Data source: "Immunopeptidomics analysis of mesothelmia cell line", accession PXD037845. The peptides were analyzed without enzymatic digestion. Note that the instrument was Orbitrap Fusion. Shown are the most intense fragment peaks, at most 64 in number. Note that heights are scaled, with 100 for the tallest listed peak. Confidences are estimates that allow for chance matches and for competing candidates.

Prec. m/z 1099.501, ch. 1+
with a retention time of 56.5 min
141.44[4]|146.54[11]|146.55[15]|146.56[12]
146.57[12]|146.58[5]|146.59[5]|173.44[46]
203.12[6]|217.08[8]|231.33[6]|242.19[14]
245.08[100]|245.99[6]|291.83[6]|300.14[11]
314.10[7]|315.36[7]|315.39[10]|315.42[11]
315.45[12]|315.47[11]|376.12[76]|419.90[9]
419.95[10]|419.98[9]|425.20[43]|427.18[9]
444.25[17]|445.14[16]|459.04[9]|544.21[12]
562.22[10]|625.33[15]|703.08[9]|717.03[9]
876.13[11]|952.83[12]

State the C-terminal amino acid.
Y (tyrosine).

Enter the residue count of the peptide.
It contains 9 residues.

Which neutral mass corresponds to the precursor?
1098.494 Da. Working: subtract the proton mass 1.00728 from the m/z, then multiply by 1.

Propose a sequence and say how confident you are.
DEMVSLKDY
Match confidence: 99%

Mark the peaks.
217.08,a2
242.19,int LK
245.08,b2
376.12,b3
425.20,y3
444.25,int SLKD
544.21,b5-18
562.22,b5
625.33,y5

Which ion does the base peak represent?
m/z 245.08: b2, the first 2 residues (DE), charge 1+.

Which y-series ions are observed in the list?
y3 and y5.

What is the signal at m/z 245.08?
m/z 245.08 = b2; the first 2 residues (DE), charge 1+.